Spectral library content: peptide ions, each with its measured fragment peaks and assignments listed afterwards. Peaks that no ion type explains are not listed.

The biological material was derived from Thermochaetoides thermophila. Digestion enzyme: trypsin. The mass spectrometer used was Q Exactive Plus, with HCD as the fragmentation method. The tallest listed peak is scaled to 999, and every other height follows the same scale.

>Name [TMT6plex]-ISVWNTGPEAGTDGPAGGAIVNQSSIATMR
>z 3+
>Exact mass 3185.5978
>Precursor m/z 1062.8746
ProductMz  norm. int. assignment
141.102    44         int. PA-CO
155.081    88         int. GP
169.097    58         int. PA
175.119    186        y1
226.118    83         int. GPA
227.102    142        int. PE
230.170    204        tag ion
283.139    46         int. GPAG
284.124    60         int. GPE
298.139    93         int. PEA
306.158    104        y2
315.258    63         a1
343.254    85         b1
354.176    116        int. PAGGA
355.160    50         int. GPEA
407.206    150        y3
430.285    149        b2
478.243    324        y4
501.359    89         a3
511.343    47         b3-H2O
529.353    355        b3
591.328    101        y5
678.362    134        y6
687.438    68         a4
715.433    368        b4
765.391    348        y7
786.912    79         y16²⁺
815.422    57         y17²⁺
829.476    468        b5
893.451    229        y8
902.529    50         a6
912.514    50         b6-H2O
930.522    491        b6
969.534    110        b7-H2O
970.525    104        b7-NH3
987.545    718        b7
990.466    82         y9-NH3
1007.492   824        y9
1088.548   49         y10-H2O
1089.537   48         y10-NH3
1106.558   999        y10
1185.636   56         a9
1196.616   50         b9-NH3
1213.641   296        b9
1219.645   467        y11
1267.660   50         b10-NH3
1284.673   245        b10
1290.687   216        y12
1341.694   89         b11
1347.702   278        y13
1387.703   54         y14-NH3
1404.720   459        y14
1442.744   57         b12
1443.752   66         b12 isotope
1475.759   83         y15
1557.769   135        b13
1572.808   138        y16
1614.791   131        b14
1629.831   90         y17
Match confidence: very strong

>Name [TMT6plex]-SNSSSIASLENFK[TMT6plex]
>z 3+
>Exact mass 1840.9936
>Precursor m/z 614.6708
ProductMz  norm. int. assignment
120.080    66         imm F
159.076    25         int. AS
173.128    135        int. SI-CO
183.112    15         int. SI-H2O
201.123    79         int. SI
215.139    28         int. LE-CO
226.081    31         int. EN-H2O
230.170    169        tag ion
243.133    60         int. LE
244.092    26         int. EN
254.149    65         int. SIA-H2O
262.175    18         y2²⁺
272.159    25         int. SIA
317.201    16         b1
376.274    587        y1
431.244    37         b2
518.277    64         b3
523.343    450        y2
577.313    21         a4
587.298    53         b4-H2O
605.308    138        b4
620.359    116        y3-NH3
637.386    741        y3
664.345    75         a5
674.329    540        b5-H2O
692.340    999        b5
748.418    135        y4-H2O
749.403    218        y4-NH3
766.428    637        y4
777.425    113        a6
787.414    87         b6-H2O
805.424    421        b6
848.466    22         a7
862.487    35         y5-NH3
876.461    354        b7
879.513    115        y5
935.501    38         a8
945.482    543        b8-H2O
948.534    23         y6-H2O
949.518    70         y6-NH3
963.493    366        b8
966.544    161        y6
1020.558   33         y7-NH3
1037.582   77         y7
1058.569   29         b9-H2O
1076.572   32         b9
1205.615   26         b10
Match confidence: very strong

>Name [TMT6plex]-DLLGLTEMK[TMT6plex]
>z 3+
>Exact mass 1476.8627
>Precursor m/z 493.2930
ProductMz  norm. int. assignment
102.055    16         imm E
104.053    30         imm M
197.128    23         int. LT-H2O
203.102    90         int. TE-CO
213.086    24         int. TE-H2O
215.139    11         int. LT
230.170    81         tag ion
231.097    82         int. TE
254.149    50         int. GLT-H2O
254.162    16         y2²⁺
272.160    16         int. GLT
345.196    103        b1
359.247    11         y1-NH3
360.201    11         y4-H2O²⁺
376.274    517        y1
430.285    57         a2
458.280    235        b2
487.289    22         p-H2O³⁺
507.314    699        y2
543.369    36         a3
571.364    263        b3
600.389    14         a4
618.347    78         y3-H2O
628.385    999        b4
636.357    333        y3
713.474    133        a5
719.394    25         y4-H2O
737.404    183        y4
741.469    316        b5
824.505    129        b6-H2O
842.516    63         b6
889.500    11         y6-H2O
953.550    16         b7-H2O
971.559    49         b7
Match confidence: very strong

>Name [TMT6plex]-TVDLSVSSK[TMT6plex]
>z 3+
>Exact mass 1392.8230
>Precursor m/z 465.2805
ProductMz  norm. int. assignment
147.076    24         int. SS-CO
159.112    75         int. SV-CO
175.071    21         int. SS
183.113    16         int. LS-H2O
187.107    33         int. SV
201.123    12         int. LS
230.170    105        tag ion
266.668    16         y3-H2O²⁺
275.673    10         y3²⁺
303.221    12         a1
331.217    57         b1
376.275    255        y1
402.290    16         a2
430.285    94         b2
445.296    25         y2-H2O
463.306    417        y2
532.328    48         y3-H2O
545.312    779        b3
550.338    999        y3
630.401    32         a4
649.407    104        y4
658.396    359        b4
717.433    73         a5
727.417    615        b5-H2O
736.439    31         y5
745.428    497        b5
816.501    16         a6
826.486    21         b6-H2O
844.497    24         b6
913.520    10         b7-H2O
Match confidence: very strong

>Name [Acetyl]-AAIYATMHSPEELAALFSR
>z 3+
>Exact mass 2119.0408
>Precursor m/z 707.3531
ProductMz  norm. int. assignment
110.071    291        imm H
120.080    492        imm F
136.075    308        imm Y
175.118    320        y1
185.092    357        b2
270.181    222        a3
298.175    381        b3
409.217    223        y3
522.301    241        y4
593.341    447        y5
664.376    545        y6
777.461    222        y7
906.503    111        y8
911.942    225        y16²⁺
1132.598   999        y10
1219.629   679        y11
1343.589   225        b12
1356.684   131        y12
Match confidence: very strong